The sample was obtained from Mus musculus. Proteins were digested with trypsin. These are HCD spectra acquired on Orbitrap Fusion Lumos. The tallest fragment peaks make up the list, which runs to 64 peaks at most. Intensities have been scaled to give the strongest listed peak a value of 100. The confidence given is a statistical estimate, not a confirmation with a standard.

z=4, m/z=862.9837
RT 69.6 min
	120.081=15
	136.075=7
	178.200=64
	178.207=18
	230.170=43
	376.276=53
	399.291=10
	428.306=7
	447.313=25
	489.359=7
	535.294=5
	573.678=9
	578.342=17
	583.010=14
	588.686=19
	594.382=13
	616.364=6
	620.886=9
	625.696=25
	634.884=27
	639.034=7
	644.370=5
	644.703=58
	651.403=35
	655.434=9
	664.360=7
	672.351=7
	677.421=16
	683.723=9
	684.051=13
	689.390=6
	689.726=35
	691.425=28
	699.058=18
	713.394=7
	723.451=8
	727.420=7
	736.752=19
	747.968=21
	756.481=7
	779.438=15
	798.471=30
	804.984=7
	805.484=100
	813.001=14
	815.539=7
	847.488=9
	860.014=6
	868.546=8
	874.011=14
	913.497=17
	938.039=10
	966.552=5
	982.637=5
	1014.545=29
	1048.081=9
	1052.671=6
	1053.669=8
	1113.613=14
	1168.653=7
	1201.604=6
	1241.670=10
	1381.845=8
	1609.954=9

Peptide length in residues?
Residue count: 24.

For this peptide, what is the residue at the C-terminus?
Lysine, K.

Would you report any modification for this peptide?
Yes, report a TMT 6/10/11-plex tag on the N-terminus, a TMT 6/10/11-plex tag on K3 and a TMT 6/10/11-plex tag on K24.

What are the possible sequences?
[TMT6plex]-DLK[TMT6plex]PENLLIDHQGYIQVTDFGFAK[TMT6plex], confident

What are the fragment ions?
{"120.081": "imm F", "136.075": "imm Y", "230.170": "intact tag", "376.276": "y1", "447.313": "y2", "578.342": "b6++", "583.010": "b11+++", "594.382": "y3", "625.696": "b12+++", "634.884": "b7++", "644.703": "b13+++", "651.403": "y4", "691.425": "b8++", "699.058": "b14+++", "736.752": "b15+++", "747.968": "b9++", "779.438": "b16+++", "798.471": "y5", "805.484": "b10++", "815.539": "b3", "874.011": "b11++", "913.497": "y6", "938.039": "b12++", "966.552": "b13++", "1014.545": "y7", "1048.081": "b14++", "1113.613": "y8", "1168.653": "b16++", "1241.670": "y9", "1381.845": "b8", "1609.954": "b10"}